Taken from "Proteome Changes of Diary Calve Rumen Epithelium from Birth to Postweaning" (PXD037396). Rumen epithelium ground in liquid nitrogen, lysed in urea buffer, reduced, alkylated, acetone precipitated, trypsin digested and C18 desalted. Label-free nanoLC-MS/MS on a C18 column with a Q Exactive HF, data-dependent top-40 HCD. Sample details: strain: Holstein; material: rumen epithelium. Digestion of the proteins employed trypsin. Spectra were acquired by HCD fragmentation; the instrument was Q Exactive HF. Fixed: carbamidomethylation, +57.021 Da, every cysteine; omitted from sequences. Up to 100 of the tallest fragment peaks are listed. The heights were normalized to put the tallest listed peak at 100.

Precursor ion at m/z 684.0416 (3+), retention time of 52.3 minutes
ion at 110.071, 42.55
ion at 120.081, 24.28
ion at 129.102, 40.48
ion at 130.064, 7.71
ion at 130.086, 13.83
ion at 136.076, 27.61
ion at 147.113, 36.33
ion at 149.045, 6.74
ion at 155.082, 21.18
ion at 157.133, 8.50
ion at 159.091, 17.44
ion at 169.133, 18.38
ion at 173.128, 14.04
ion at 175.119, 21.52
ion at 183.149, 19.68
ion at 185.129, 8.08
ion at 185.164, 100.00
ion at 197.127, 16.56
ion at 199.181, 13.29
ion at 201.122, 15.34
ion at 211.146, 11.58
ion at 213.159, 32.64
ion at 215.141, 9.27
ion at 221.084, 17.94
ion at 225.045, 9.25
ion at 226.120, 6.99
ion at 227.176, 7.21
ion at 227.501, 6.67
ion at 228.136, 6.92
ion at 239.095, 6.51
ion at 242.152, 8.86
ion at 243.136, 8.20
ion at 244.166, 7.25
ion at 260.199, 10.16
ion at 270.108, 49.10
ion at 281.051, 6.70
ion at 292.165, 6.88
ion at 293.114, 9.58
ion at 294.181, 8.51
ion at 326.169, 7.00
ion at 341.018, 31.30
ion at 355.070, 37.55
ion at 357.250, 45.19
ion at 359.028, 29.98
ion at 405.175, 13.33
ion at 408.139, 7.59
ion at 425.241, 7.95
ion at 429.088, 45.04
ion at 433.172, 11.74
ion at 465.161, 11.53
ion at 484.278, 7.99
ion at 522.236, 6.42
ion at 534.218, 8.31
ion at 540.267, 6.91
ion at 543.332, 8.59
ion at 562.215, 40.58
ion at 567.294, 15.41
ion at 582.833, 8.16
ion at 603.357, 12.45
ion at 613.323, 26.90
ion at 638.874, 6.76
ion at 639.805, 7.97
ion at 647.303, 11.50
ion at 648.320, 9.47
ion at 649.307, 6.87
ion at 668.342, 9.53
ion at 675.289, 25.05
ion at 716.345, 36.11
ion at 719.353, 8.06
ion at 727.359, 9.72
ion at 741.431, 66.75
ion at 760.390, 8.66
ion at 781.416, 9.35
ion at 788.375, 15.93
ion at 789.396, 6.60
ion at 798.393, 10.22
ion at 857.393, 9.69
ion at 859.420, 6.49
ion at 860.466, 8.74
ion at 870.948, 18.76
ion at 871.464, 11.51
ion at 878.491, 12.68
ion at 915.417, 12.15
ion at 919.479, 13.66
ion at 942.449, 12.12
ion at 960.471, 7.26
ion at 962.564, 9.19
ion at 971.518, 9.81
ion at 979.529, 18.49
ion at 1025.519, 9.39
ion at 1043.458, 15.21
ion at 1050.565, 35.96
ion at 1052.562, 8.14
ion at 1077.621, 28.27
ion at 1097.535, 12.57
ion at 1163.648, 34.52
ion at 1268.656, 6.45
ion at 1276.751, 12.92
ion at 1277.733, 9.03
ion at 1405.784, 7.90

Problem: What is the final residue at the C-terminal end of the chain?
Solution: Lysine (K)

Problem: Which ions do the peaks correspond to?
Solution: {"110.071": "imm. H", "129.102": "y1-H2O+", "130.086": "y1-NH3+", "136.076": "imm. Y", "147.113": "y1+", "159.091": "imm. W", "185.164": "a2+", "213.159": "b2+", "260.199": "y2+", "270.108": "PGD internal", "357.250": "y3+", "408.139": "DYE internal", "433.172": "PGDY internal", "465.161": "GDYE internal", "543.332": "y4+", "562.215": "PGDYE internal", "613.323": "y16+++", "638.874": "y11++", "741.431": "y6+", "860.466": "y7-H2O+", "870.948": "y15++", "878.491": "y7+", "919.479": "y16++", "979.529": "y8+", "1050.565": "y9+", "1163.648": "y10+", "1276.751": "y11+", "1405.784": "y12+"}

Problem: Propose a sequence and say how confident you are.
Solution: VLPGDYEILATHPTWPLK, 0.99